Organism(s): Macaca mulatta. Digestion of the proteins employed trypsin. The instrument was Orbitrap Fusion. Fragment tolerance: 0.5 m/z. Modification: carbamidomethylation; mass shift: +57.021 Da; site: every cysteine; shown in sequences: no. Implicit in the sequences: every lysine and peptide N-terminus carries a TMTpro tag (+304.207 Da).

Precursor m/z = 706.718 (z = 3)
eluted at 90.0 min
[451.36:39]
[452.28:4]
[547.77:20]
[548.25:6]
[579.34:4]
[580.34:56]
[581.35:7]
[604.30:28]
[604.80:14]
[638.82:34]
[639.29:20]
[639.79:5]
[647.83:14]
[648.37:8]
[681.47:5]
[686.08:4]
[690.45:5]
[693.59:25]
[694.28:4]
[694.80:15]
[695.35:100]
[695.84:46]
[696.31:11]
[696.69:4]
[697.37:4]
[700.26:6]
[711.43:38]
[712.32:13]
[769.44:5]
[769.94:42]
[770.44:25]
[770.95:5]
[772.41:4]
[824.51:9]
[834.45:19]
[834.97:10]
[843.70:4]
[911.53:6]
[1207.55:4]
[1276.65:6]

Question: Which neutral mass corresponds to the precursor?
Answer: It is 2117.132 Da, since (m/z − 1.00728) × 3 gives that value.

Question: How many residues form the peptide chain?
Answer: Number of residues: 13.

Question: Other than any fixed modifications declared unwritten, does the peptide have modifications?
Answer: None to report.

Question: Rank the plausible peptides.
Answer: VTTNQDMLSIMEK [99%]

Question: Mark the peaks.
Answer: y1 451.36; y1 13C 452.28; b7²⁺ 547.77; y2 580.34; y2 13C 581.35; b8²⁺ 604.30; b9-H2O²⁺ 638.82; b9²⁺ 647.83; b10-H2O²⁺ 695.35; y3 711.43; y3 13C 712.32; b11²⁺ 769.94; y4 824.51; b12²⁺ 834.45; y5 911.53; b8 1207.55; b9-H2O 1276.65

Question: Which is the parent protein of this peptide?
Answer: Plasma protease C1 inhibitor (SERPING1, F7F4G6), residues 530 to 542 (not unique: other genes encoding it, 1).

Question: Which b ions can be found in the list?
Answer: b7, b8, b9, b11 and b12.

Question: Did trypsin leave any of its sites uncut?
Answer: No, none.